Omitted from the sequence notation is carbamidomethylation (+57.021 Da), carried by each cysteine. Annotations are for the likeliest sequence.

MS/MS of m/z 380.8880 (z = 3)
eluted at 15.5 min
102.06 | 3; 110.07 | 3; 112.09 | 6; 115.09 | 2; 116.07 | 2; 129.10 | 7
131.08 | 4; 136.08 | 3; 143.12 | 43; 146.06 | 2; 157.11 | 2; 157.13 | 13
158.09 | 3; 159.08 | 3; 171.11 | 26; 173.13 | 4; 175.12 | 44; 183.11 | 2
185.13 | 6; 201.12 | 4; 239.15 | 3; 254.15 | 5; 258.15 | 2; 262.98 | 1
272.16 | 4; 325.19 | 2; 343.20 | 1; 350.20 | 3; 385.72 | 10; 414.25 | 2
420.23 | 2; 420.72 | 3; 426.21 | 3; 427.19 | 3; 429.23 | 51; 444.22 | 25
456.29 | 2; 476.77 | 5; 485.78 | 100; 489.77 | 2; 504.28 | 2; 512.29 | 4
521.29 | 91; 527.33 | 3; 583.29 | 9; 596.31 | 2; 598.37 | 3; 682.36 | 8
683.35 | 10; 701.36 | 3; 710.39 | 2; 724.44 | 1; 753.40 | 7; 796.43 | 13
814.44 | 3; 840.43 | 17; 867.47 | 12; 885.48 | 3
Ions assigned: 175.12 = y1, 444.22 = y4, 350.20 = y6 2+, 385.72 = y7 2+, 429.23 = y8 2+, 485.78 = y9 2+, 521.29 = y10 2+, 171.11 = b2, 157.11 = y1-H2O, 158.09 = y1-NH3, 426.21 = y4-H2O, 427.19 = y4-NH3, 583.29 = y5-NH3, 682.36 = y6-NH3, 753.40 = y7-NH3, 840.43 = y8-NH3, 420.23 = y8-H2O 2+, 420.72 = y8-NH3 2+, 476.77 = y9-H2O 2+, 512.29 = y10-H2O 2+, 143.12 = a2, 131.08 = internal-SA-CO, 157.13 = internal-AL-CO, 159.08 = internal-SA, 173.13 = internal-LS-CO, 183.11 = internal-LS-H2O, 185.13 = internal-AL, 201.12 = internal-LS, 254.15 = internal-ALS-H2O, 258.15 = internal-SAV, 272.16 = internal-ALS, 343.20 = internal-ALSA, 414.25 = internal-SAVR, 112.09 = R-NH3 immonium
Hits:
- VALSAVRPGDR: confident, 99%
Molecular formula: C48H85N17O15
Error: +0.9 ppm
Source protein: Indian hedgehog protein (IHH, Q14623)
Position in protein: 218-228
Organism: Homo sapiens
Order not fixed by the main ion series: V6-R7, P8-D10

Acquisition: The biological material was derived from Homo sapiens. Protease: trypsin. Ions fragmented via HCD.